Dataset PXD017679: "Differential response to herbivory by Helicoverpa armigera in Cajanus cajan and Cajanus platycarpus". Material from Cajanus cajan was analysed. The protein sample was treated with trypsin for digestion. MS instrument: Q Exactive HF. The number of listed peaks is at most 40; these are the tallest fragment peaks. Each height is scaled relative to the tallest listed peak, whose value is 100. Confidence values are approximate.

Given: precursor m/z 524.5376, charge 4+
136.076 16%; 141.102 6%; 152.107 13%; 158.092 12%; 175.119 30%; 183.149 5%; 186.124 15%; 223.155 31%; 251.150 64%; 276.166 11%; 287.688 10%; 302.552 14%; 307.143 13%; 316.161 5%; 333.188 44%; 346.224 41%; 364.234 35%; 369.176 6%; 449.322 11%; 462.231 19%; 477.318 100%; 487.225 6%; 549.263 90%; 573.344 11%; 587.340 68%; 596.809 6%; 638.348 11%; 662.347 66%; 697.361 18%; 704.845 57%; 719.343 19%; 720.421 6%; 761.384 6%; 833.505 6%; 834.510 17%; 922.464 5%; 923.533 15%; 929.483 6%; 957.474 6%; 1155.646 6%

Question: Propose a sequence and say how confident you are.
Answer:
1) HLLLPITDRNPYLSEGTR 0.99

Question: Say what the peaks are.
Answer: y1 = 175.119, y2 = 276.166, y3 = 333.188, y4 = 462.231, y5 = 549.263, y6 = 662.347, y8 = 922.464, y10^2 = 596.809, y12^2 = 704.845, y13^2 = 761.384, b2 = 251.150, b3 = 364.234, b4 = 477.318, b5^2 = 287.688, b10^2 = 587.340, y1-17 = 158.092, y3-17 = 316.161, b3-18 = 346.224, a2 = 223.155, a4 = 449.322, TDRN internal = 487.225, PITDRN internal = 697.361, immonium Y = 136.076

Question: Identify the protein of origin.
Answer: UspA domain-containing protein (KK1_038887, A0A151RBM4), residues 84 to 101.